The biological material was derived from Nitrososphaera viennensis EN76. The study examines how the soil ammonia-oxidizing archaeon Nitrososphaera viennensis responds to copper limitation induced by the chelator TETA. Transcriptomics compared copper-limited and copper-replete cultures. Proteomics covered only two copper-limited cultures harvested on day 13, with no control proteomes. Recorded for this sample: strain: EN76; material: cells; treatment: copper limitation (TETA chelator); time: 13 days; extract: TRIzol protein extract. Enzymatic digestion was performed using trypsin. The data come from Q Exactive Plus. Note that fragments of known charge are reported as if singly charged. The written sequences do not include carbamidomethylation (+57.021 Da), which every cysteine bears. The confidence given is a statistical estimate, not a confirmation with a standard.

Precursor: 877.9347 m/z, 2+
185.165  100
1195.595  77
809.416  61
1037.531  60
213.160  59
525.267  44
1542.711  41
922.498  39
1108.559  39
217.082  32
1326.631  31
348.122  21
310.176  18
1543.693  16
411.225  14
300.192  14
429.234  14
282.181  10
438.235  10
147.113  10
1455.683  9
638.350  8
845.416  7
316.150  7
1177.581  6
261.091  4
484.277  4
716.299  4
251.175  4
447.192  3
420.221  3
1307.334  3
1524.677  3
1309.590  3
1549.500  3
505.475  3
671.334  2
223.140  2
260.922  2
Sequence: IVSEMSADLGNISQYK
Estimated confidence: 99%
PTMs: none
Formula: C75H123N19O27S
Calculated monoisotopic mass: 1753.8557 Da
Mass error: -0.5 ppm
Explained intensity: 93%
Backbone bonds with an ion: 13 of 15
Species: Nitrososphaera viennensis
Observed mass: 1753.855 Da
Residues whose order the peaks leave open: I1-V2, G10-N11
Marked peaks:
- y1+, 147.11
- a2+, 185.17
- b2+, 213.16
- internal SE, 217.08
- internal EM, 261.09
- b3-H2O+, 282.18
- b3+, 300.19
- y2+, 310.18
- internal VSE, 316.15
- internal SEM, 348.12
- b4-H2O+, 411.23
- y3-H2O+, 420.22
- b4+, 429.23
- y3+, 438.24
- internal VSEM, 447.19
- y4+, 525.27
- y5+, 638.35
- y7+, 809.42
- y8+, 922.50
- y9+, 1037.53
- y10+, 1108.56
- y11-H2O+, 1177.58
- y11+, 1195.60
- y12+, 1326.63
- y13+, 1455.68
- y14+, 1542.71